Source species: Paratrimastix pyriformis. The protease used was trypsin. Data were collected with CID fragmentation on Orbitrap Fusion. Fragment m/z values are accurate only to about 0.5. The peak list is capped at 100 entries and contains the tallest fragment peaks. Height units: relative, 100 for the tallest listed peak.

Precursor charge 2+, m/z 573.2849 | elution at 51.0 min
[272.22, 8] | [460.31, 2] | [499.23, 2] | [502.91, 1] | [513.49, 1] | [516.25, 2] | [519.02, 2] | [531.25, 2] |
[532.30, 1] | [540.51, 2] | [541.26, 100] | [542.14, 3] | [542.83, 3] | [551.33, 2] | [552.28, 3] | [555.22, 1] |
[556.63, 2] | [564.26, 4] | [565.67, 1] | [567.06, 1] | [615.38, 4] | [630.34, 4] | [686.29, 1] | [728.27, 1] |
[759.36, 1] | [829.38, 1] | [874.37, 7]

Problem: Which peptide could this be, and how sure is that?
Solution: VGC(cam)TIVEDPR
Confidence in the match: confident, 99%

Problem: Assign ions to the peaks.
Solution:
m/z 272.22: y2
m/z 874.37: b8
m/z 615.38: y5
m/z 630.34: b6
m/z 564.26: parent-H2O++
m/z 516.25: y4
m/z 531.25: b5
m/z 759.36: b7

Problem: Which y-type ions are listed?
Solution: y2, y4 and y5.

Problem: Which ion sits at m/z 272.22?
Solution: The signal at m/z 272.22 is annotated y2: the last 2 residues (PR), charge 1+.

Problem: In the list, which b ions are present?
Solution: b5, b6, b7 and b8.

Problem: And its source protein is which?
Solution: NAD(P) transhydrogenase, mitochondrial (PAPYR_8461, B0F474), residues 587 to 596.